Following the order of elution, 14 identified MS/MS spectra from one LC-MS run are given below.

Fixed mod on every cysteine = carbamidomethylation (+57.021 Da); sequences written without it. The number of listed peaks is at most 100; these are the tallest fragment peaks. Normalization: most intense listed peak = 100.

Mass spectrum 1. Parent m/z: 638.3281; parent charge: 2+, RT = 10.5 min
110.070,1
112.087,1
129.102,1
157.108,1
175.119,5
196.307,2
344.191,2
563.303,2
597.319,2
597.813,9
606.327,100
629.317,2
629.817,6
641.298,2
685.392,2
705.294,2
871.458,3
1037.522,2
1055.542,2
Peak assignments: 175.119 y1 +R; 685.392 y6; 705.294 b6; 157.108 y1-H2O; 344.191 y3-NH3; 1055.542 y10-CH4SO; 641.298 b6-CH4SO; 606.327 parent-CH4SO++; 629.317 parent-H2O++; 629.817 parent-NH3++; 112.087 imm R-NH3
Assignment: RGTM(ox)ENPISVR
Est. probability: 90%

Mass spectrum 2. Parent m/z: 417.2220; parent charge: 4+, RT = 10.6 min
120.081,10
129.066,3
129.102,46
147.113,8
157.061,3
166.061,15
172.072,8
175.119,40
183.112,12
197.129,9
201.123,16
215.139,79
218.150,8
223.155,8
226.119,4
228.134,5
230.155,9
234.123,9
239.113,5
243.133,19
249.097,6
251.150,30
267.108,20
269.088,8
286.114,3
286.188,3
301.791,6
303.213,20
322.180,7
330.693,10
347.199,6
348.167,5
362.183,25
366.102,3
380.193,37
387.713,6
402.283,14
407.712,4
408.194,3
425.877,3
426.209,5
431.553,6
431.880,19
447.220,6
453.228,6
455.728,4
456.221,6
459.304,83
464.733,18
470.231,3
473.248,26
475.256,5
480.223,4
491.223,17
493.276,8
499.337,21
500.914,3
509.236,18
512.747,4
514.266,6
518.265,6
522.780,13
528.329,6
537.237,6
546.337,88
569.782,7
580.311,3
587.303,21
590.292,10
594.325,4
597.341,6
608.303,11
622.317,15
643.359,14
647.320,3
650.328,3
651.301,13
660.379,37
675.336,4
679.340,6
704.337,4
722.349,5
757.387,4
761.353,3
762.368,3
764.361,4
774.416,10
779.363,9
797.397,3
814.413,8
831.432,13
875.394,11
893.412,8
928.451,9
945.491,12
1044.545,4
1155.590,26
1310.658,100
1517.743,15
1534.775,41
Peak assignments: 175.119 y1 +R; 303.213 y2 +K; 402.283 y3 +V; 459.304 y4 +G; 230.155 y4++; 546.337 y5 +S; 660.379 y6 +N; 330.693 y6++; 774.416 y7 +N; 387.713 y7++; 831.432 y8 +G; 945.491 y9 +N; 473.248 y9++; 1044.545 y10 +V; 522.780 y10++; 587.303 y11++ +E; 1310.658 y12 +H; 475.256 y13+++ +I; 518.265 y14+++ +E; 243.133 b2 +LE; 493.276 b4 +IH; 622.317 b5 +E; 286.188 y2-NH3; 528.329 y5-H2O; 643.359 y6-NH3; 322.180 y6-NH3++; 757.387 y7-NH3; 814.413 y8-NH3; 407.712 y8-NH3++; 928.451 y9-NH3; 464.733 y9-NH3++; 514.266 y10-NH3++; 1155.590 y11-H2O; 647.320 y12-NH3++; 1534.775 y14-H2O; 215.139 a2; 594.325 a5; 172.072 internal NG; 223.155 internal IH-CO; 239.113 internal HE-CO; 249.097 internal HE-H2O; 251.150 internal IH; 267.108 internal HE; 286.114 internal NGN; 362.183 internal EIH-H2O; 380.193 internal EIH; 480.223 internal HEVN; 509.236 internal EIHE
Assignment: LEIHEVNGNNSGVKR
Est. probability: 99%

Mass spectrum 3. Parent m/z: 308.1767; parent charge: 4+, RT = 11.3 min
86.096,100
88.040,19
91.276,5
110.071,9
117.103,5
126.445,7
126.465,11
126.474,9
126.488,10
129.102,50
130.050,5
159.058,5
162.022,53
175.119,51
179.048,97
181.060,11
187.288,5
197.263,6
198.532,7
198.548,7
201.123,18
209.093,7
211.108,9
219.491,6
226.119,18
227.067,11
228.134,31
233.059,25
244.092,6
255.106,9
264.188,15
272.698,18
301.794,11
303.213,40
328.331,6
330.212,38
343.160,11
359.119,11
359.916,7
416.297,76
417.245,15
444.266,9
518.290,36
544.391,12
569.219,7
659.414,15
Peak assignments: 175.119 y1 +R; 303.213 y2 +K; 416.297 y3 +L; 544.391 y4 +K; 272.698 y4++; 659.414 y5 +D; 330.212 y5++; 444.266 y7++ +DL; 228.134 b2 +VQ; 343.160 b3 +D; 264.188 y4-NH3++; 211.108 b2-NH3; 244.092 internal QD; 359.119 internal QDD; 86.096 imm L/I; 88.040 imm D
Assignment: VQDDLDKLKR
Est. probability: 99%

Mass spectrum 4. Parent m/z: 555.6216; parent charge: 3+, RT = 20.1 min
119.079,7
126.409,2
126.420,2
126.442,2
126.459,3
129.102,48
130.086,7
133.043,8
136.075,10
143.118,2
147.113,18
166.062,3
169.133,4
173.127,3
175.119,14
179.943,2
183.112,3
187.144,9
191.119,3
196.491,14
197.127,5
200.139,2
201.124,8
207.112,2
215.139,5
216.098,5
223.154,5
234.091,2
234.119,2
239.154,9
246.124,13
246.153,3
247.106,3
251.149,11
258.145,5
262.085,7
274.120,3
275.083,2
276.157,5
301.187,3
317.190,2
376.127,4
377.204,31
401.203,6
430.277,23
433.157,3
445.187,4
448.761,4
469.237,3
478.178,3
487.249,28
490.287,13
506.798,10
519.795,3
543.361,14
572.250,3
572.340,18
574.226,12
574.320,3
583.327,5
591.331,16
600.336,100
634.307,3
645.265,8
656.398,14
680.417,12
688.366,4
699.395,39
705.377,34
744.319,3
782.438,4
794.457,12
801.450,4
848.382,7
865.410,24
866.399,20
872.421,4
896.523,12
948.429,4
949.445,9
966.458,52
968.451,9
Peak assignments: 147.113 y1 +K; 276.157 y2 +E; 377.204 y3 +T; 490.287 y4 +I; 591.331 y5 +T; 705.377 y6 +N; 865.410 y7 +C; 966.458 y8 +T; 200.139 b2 +KA; 301.187 b3 +T; 487.249 b5 +GE; 600.336 b6 +I; 129.102 y1-H2O; 130.086 y1-NH3; 258.145 y2-H2O; 848.382 y7-NH3; 183.112 b2-NH3; 469.237 b5-H2O; 782.438 b8-H2O; 572.340 a6; 173.127 internal VT-CO; 187.144 internal TI-CO; 197.127 internal TI-H2O; 201.124 internal VT; 215.139 internal TI; 216.098 internal NT; 234.091 internal TC-CO; 262.085 internal TC; 275.083 internal CN; 376.127 internal TCN; 401.203 internal TGEI; 133.043 imm C(cam)
Assignment: KATGEIVTCNTITEK
Est. probability: 99%

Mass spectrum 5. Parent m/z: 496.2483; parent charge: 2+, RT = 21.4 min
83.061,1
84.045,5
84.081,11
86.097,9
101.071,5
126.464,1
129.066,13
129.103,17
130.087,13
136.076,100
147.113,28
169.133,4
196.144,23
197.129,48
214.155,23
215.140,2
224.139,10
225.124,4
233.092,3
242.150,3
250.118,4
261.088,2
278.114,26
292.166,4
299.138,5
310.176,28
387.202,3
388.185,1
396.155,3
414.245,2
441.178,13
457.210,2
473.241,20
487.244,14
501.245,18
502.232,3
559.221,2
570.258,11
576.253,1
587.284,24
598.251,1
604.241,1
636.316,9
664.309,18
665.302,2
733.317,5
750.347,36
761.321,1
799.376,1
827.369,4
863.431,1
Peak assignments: 147.113 y1 +K; 310.176 y2 +Y; 473.241 y3 +Y; 587.284 y4 +N; 750.347 y5 +Y; 863.431 y6 +I; 242.150 b2 +QI; 129.103 y1-H2O; 130.087 y1-NH3; 292.166 y2-H2O; 570.258 y4-NH3; 733.317 y5-NH3; 224.139 b2-H2O; 225.124 b2-NH3; 387.202 b3-H2O; 388.185 b3-NH3; 501.245 b4-H2O; 502.232 b4-NH3; 664.309 b5-H2O; 827.369 b6-H2O; 101.071 a1; 214.155 a2; 487.244 parent-H2O++; 250.118 internal YN-CO; 278.114 internal YN; 441.178 internal YNY; 604.241 internal YNYY; 84.045 imm Q-NH3; 84.081 imm K-NH3; 86.097 imm L/I; 136.076 imm Y
Assignment: QIYNYYK
Est. probability: 99%

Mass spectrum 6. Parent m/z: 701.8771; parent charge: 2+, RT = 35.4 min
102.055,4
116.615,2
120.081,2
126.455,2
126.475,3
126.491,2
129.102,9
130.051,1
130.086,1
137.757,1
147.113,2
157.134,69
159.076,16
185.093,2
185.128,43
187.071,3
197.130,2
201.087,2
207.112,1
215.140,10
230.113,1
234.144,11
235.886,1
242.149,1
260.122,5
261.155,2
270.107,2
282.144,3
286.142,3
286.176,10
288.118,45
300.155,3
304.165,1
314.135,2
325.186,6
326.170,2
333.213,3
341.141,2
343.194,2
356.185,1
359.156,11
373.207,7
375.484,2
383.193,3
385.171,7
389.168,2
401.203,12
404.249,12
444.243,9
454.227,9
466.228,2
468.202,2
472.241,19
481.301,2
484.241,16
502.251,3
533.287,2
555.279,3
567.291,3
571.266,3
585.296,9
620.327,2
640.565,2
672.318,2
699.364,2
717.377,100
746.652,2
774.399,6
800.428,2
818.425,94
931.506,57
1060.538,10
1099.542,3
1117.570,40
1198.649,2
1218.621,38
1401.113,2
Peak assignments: 147.113 y1 +K; 234.144 y2 +S; 333.213 y3 +V; 404.249 y4 +A; 533.287 y5 +E; 620.327 y6 +S; 717.377 y7 +P; 818.425 y8 +T; 931.506 y9 +I; 1060.538 y10 +E; 1117.570 y11 +G; 1218.621 y12 +T; 185.128 b2 +AI; 286.176 b3 +T; 343.194 b4 +G; 472.241 b5 +E; 129.102 y1-H2O; 130.086 y1-NH3; 699.364 y7-H2O; 401.203 y8-NH3++; 325.186 b4-H2O; 454.227 b5-H2O; 157.134 a2; 444.243 a5; 159.076 internal TG; 185.093 internal PS; 187.071 internal GE; 197.130 internal IT-H2O; 201.087 internal EA; 215.140 internal IT; 270.107 internal TGE-H2O; 282.144 internal GEI-H2O; 286.142 internal TPS; 288.118 internal TGE; 300.155 internal GEI; 314.135 internal PSE; 385.171 internal PSEA; 484.241 internal PSEAV; 102.055 imm E
Assignment: AITGEITPSEAVSK
Est. probability: 99%

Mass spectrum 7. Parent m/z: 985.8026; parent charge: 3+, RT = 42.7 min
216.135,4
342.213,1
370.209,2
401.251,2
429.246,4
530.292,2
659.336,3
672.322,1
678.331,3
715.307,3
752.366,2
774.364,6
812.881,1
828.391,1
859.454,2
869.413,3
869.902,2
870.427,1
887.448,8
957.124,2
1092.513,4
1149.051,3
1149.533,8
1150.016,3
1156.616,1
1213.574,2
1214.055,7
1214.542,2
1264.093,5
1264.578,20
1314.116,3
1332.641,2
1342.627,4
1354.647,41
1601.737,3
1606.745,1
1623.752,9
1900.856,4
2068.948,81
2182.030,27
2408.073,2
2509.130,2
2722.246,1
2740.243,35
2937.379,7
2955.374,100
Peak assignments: 752.366 y7; 1354.647 y12; 1623.752 y15 +PGD; 869.413 y16++ +N; 1900.856 y17 +Y; 2068.948 y19 +PA; 2182.030 y20 +L; 1264.093 y23++ +TED; 2740.243 y26 +GGV; 216.135 b2 +SK; 429.246 b5 +GGV; 530.292 b6 +T; 659.336 b7 +E; 774.364 b8 +D; 887.448 b9 +L; 1332.641 b13; 1601.737 b16 +PGD; 2509.130 b24; 1606.745 y15-NH3; 2408.073 y22-H2O; 2722.246 y26-H2O; 870.427 b9-NH3; 401.251 a5; 859.454 a9; 2955.374 parent; 342.213 internal KGGV
Assignment: SKGGVTEDLPAYNPGDYRPGEAYAQGSR
Est. probability: 90%

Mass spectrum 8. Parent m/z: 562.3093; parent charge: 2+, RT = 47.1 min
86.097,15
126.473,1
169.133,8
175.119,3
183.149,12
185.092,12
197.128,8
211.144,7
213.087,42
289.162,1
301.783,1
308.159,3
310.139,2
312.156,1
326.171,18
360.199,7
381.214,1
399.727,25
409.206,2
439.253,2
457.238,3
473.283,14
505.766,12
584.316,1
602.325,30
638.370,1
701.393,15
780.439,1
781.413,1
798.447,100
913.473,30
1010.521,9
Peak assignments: 175.119 y1 +R; 289.162 y2 +N; 360.199 y3 +A; 473.283 y4 +L; 602.325 y5 +E; 701.393 y6 +V; 798.447 y7 +P; 399.727 y7++; 913.473 y8 +D; 457.238 y8++; 1010.521 y9 +P; 505.766 y9++; 211.144 b2 +LP; 326.171 b3 +D; 584.316 y5-H2O; 780.439 y7-H2O; 781.413 y7-NH3; 308.159 b3-H2O; 183.149 a2; 169.133 internal PV-CO; 185.092 internal PD-CO; 197.128 internal PV; 213.087 internal PD; 310.139 internal PDP; 312.156 internal DPV; 409.206 internal PDPV; 439.253 internal PVEL; 86.097 imm L/I
Assignment: LPDPVELANR
Est. probability: 99%

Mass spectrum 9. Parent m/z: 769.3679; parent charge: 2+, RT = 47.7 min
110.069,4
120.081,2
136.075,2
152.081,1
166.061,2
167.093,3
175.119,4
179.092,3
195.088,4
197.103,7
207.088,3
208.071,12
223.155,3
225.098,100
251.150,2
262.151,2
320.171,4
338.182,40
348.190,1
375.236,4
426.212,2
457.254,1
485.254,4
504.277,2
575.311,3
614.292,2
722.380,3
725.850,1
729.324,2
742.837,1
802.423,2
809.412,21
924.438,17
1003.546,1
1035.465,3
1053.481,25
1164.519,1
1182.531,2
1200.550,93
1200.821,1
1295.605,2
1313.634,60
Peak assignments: 175.119 y1 +R; 262.151 y2 +S; 375.236 y3 +I; 504.277 y4 +E; 575.311 y5 +A; 722.380 y6 +F; 809.412 y7 +S; 924.438 y8 +D; 1053.481 y9 +E; 1200.550 y10 +F; 1313.634 y11 +I; 725.850 y12++ +H; 225.098 b2 +SH; 338.182 b3 +I; 485.254 b4 +F; 614.292 b5 +E; 729.324 b6 +D; 1035.465 y9-H2O; 1182.531 y10-H2O; 207.088 b2-H2O; 320.171 b3-H2O; 197.103 a2; 457.254 a4; 223.155 internal HI-CO; 251.150 internal HI; 110.069 imm H; 120.081 imm F
Assignment: SHIFEDSFAEISR
Est. probability: 99%

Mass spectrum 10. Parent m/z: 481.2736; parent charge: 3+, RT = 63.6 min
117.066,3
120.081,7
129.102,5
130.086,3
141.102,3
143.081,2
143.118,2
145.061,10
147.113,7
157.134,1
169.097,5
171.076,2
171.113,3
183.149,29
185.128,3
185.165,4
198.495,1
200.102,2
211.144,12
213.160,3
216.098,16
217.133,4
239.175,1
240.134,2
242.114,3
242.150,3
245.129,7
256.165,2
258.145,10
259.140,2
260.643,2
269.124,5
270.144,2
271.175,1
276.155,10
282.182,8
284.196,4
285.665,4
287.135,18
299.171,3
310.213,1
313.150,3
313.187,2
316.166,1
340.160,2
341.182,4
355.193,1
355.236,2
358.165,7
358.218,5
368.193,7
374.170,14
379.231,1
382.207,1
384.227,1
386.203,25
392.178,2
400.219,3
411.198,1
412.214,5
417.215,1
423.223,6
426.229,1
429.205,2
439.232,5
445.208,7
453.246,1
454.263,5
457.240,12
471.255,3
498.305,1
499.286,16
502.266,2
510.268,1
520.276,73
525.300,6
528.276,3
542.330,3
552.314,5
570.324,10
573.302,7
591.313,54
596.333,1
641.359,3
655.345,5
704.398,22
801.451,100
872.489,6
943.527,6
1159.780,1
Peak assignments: 147.113 y1 +K; 276.155 y2 +E; 423.223 y3 +F; 520.276 y4 +P; 260.643 y4++; 591.313 y5 +A; 704.398 y6 +I; 801.451 y7 +P; 872.489 y8 +A; 943.527 y9 +A; 145.061 b2 +SG; 216.098 b3 +A; 287.135 b4 +A; 386.203 b5 +V; 499.286 b6 +I; 570.324 b7 +A; 641.359 b8 +A; 129.102 y1-H2O; 130.086 y1-NH3; 258.145 y2-H2O; 502.266 y4-H2O; 573.302 y5-H2O; 269.124 b4-H2O; 368.193 b5-H2O; 552.314 b7-H2O; 117.066 a2; 259.140 a4; 542.330 a7; 141.102 internal AP-CO; 143.081 internal AA; 143.118 internal AV-CO; 157.134 internal IA-CO; 169.097 internal AP; 171.113 internal AV; 183.149 internal PI-CO; 185.128 internal IA; 185.165 internal VI-CO; 200.102 internal GAA; 211.144 internal PI; 213.160 internal VI; 217.133 internal PF-CO; 240.134 internal AAP; 242.150 internal AAV; 245.129 internal PF; 256.165 internal IAA; 282.182 internal API; 284.196 internal AVI; 299.171 internal GAAV; 316.166 internal APF; 355.236 internal AAVI; 374.170 internal PFE; 379.231 internal PIAP; 445.208 internal APFE; 655.345 internal PIAPFE; 120.081 imm F
Assignment: SGAAVIAAPIAPFEK
Est. probability: 99%

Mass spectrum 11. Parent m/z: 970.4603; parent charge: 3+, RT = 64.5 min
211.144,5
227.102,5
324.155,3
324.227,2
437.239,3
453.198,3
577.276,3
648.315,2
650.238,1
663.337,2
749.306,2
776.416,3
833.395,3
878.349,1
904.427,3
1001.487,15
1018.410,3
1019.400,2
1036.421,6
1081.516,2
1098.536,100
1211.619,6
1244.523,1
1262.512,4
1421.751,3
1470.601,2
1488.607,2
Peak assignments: 577.276 y5; 648.315 y6 +A; 833.395 y8 +GQ; 904.427 y9 +A; 1001.487 y10 +P; 1098.536 y11 +P; 1211.619 y12 +L; 1421.751 y14 +PI; 749.306 b7; 878.349 b8 +E; 1036.421 b10 +SA; 1262.512 b12 +PE; 1488.607 b14 +PE; 1081.516 y11-NH3; 1018.410 b10-H2O; 1019.400 b10-NH3; 1244.523 b12-H2O; 1470.601 b14-H2O; 211.144 internal PI; 227.102 internal PE; 324.155 internal PEP; 324.227 internal PIL; 437.239 internal PEPI; 453.198 internal PEPE; 663.337 internal PEPEPI
Assignment: VEDGGYQESAPEPEPILPPAGQAPSMSR
Est. probability: 90%

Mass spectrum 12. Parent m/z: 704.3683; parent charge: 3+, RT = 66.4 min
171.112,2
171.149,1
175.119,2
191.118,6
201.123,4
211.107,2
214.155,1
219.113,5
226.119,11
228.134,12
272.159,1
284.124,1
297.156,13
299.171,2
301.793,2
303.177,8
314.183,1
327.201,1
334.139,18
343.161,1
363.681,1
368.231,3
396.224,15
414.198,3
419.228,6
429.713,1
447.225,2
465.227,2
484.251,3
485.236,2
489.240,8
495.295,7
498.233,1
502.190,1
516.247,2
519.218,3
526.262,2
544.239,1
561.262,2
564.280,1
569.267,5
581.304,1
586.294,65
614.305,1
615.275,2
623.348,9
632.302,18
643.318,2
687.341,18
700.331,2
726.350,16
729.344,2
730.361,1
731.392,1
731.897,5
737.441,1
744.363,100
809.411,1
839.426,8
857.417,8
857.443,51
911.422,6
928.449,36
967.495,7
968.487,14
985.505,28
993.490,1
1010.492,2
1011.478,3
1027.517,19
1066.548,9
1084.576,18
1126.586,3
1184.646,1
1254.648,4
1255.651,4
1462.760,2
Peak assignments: 175.119 y1 +R; 303.177 y3 +AG; 489.240 y5 +GE; 586.294 y6 +P; 687.341 y7 +T; 744.363 y8 +G; 857.443 y9 +I; 985.505 y10 +Q; 1084.576 y11 +V; 219.113 b2 +FA; 334.139 b3 +D; 447.225 b4 +I; 561.262 b5 +N; 632.302 b6 +A; 857.417 b8 +PQ; 928.449 b9 +A; 1027.517 b10 +V; 1126.586 b11 +V; 1254.648 b12 +Q; 569.267 y6-NH3; 726.350 y8-H2O; 363.681 y8-H2O++; 839.426 y9-H2O; 967.495 y10-H2O; 968.487 y10-NH3; 484.251 y10-H2O++; 1066.548 y11-H2O; 1462.760 y15-NH3; 731.392 y15-H2O++; 544.239 b5-NH3; 615.275 b6-NH3; 911.422 b9-NH3; 1010.492 b10-NH3; 191.118 a2; 419.228 a4; 171.112 internal AV; 226.119 internal PQ; 228.134 internal IN; 272.159 internal IGT; 284.124 internal PGE; 297.156 internal APQ; 299.171 internal INA; 327.201 internal VVQ; 343.161 internal DIN; 396.224 internal INAP; 414.198 internal ADIN; 495.295 internal PQAVV; 623.348 internal PQAVVQ; 1255.651 b12 isotope
Assignment: FADINAPQAVVQIGTPGEAGR
Est. probability: 99%

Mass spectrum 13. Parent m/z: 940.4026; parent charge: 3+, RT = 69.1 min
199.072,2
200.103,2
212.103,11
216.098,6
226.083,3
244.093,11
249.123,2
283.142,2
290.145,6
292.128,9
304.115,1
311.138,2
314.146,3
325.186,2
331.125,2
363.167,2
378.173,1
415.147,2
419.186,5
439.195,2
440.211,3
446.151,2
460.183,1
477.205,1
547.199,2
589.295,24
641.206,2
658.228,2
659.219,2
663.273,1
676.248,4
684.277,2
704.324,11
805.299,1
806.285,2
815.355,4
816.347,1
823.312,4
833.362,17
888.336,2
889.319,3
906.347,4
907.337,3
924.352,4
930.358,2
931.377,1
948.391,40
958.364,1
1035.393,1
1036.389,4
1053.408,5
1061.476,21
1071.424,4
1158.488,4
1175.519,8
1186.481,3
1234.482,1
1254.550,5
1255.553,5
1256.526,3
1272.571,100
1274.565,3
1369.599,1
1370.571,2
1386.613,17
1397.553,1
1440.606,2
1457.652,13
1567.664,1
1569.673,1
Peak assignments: 290.145 y2 +DR; 419.186 y3 +E; 589.295 y5 +GI; 704.324 y6 +D; 833.362 y7 +E; 948.391 y8 +D; 1061.476 y9 +I; 1175.519 y10 +N; 1272.571 y11 +P; 1386.613 y12 +N; 1457.652 y13 +A; 244.093 b2 +NE; 331.125 b3 +S; 446.151 b4 +D; 547.199 b5 +T; 676.248 b6 +E; 823.312 b7 +F; 924.352 b8 +T; 1071.424 b9 +F; 1234.482 b10 +Y; 815.355 y7-H2O; 1158.488 y10-NH3; 1254.550 y11-H2O; 1255.553 y11-NH3; 1369.599 y12-NH3; 226.083 b2-H2O; 658.228 b6-H2O; 659.219 b6-NH3; 805.299 b7-H2O; 806.285 b7-NH3; 906.347 b8-H2O; 907.337 b8-NH3; 1053.408 b9-H2O; 216.098 a2; 200.103 internal QA; 212.103 internal NP; 249.123 internal FT; 283.142 internal ANP; 292.128 internal YQ; 304.115 internal SDT; 311.138 internal FY; 314.146 internal QAN; 325.186 internal PNI; 363.167 internal YQA; 439.195 internal FYQ; 440.211 internal PNID; 477.205 internal YQAN
Assignment: NESDTEFTFYQANPNIDEDGIEDR
Est. probability: 99%

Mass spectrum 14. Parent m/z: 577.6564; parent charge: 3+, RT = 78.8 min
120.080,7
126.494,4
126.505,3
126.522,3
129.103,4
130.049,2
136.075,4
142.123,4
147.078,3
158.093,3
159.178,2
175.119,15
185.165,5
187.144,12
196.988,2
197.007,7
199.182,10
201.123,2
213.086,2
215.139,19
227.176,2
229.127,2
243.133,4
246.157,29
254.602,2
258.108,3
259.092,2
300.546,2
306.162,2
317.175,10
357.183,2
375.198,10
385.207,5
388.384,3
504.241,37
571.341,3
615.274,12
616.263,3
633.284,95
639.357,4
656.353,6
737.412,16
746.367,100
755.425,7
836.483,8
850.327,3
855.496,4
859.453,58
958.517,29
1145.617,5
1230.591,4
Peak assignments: 175.119 y1 +R; 246.157 y2 +A; 375.198 y3 +E; 504.241 y4 +E; 633.284 y5 +E; 746.367 y6 +L; 859.453 y7 +L; 958.517 y8 +V; 215.139 b2 +LT; 158.093 y1-NH3; 229.127 y2-NH3; 615.274 y5-H2O; 616.263 y5-NH3; 385.207 b4-H2O; 755.425 b8-H2O; 187.144 a2; 199.182 internal LL-CO; 201.123 internal SL; 227.176 internal LL; 243.133 internal LE; 259.092 internal EE
Assignment: LTTSLASVVLLEEEAR
Est. probability: 99%

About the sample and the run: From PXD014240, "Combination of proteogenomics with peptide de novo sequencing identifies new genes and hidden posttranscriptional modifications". The sample was prepared from Sordaria macrospora. Sample details: strain: R19027 (wild type); genotype: wild type; genome: PRJNA391581; material: mycelium; time: 7 days; medium: BMM liquid medium; method: trypsin digestion, pH 8. The proteins were cleaved with trypsin.